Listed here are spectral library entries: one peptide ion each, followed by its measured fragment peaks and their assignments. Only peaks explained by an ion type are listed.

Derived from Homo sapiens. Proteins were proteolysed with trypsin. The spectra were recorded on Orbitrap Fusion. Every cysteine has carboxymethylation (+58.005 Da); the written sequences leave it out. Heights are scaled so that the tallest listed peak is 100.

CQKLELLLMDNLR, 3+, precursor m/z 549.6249
175.120 13 y1
243.136 6 int LE
387.200 10 b6++
402.247 26 y3
484.315 9 int KLEL
517.275 45 y4
648.318 100 y5
660.311 14 b5
755.384 8 b6-H2O
761.402 54 y6
773.391 27 b6
886.473 17 b7
Reliability: 0.99

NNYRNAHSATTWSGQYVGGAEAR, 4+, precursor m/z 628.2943
129.066 4 int GA
136.075 45 immonium Y
145.061 3 int SG
159.091 5 immonium W
175.119 5 y1
186.088 6 int NA
229.128 3 y2-NH3
246.156 15 y2
330.179 4 y7++
503.260 16 y5
514.740 4 b9++
543.258 4 y6-NH3
556.258 7 b10-H2O++
560.281 100 y6
606.779 13 b11-H2O++
607.283 15 b11-NH3++
615.793 10 b11++
659.352 31 y7
699.821 5 b12-H2O++
700.328 8 b12-H2O++ M+1
708.827 5 b12++
709.326 7 b12++ M+1
743.339 8 b13-H2O++
743.838 10 b13-NH3++
752.339 9 b13++
771.856 8 b14-H2O++
780.857 9 b14++
822.412 18 y8
836.380 8 b15-NH3++
844.886 24 b15++
845.386 31 b15++ M+1
870.399 6 b7
926.427 4 b16++
926.921 8 b16++ M+1
957.423 4 b8
1129.520 4 b10
Reliability: 0.99

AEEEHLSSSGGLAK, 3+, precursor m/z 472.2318
110.071 46 immonium H
129.102 31 y1-H2O
130.086 20 y1-NH3
147.076 11 int SS-CO
147.113 42 y1
173.092 100 a2
175.071 10 int SS
200.140 11 y2-H2O
201.087 38 b2
218.150 42 y2
223.156 11 int HL-CO
249.099 8 int EH-H2O
251.150 13 int HL
267.109 15 int EH
331.234 6 y3
378.142 32 int EEH-H2O
380.196 7 int EHL
388.257 8 y4
396.153 33 int EEH
445.280 19 y5
469.759 5 y10-H2O++
478.764 36 y10++
525.196 7 int EEEH
532.311 15 y6
534.275 6 y11-H2O++
568.239 6 a5
596.243 9 b5
598.801 16 y12-H2O++
607.802 7 y12++
608.306 9 y12++ M+1
619.345 23 y7
663.324 14 y13-H2O++
672.332 11 y13++
688.365 6 y8-H2O
706.376 92 y8
819.462 48 y9
956.522 9 y10
Reliability: 0.99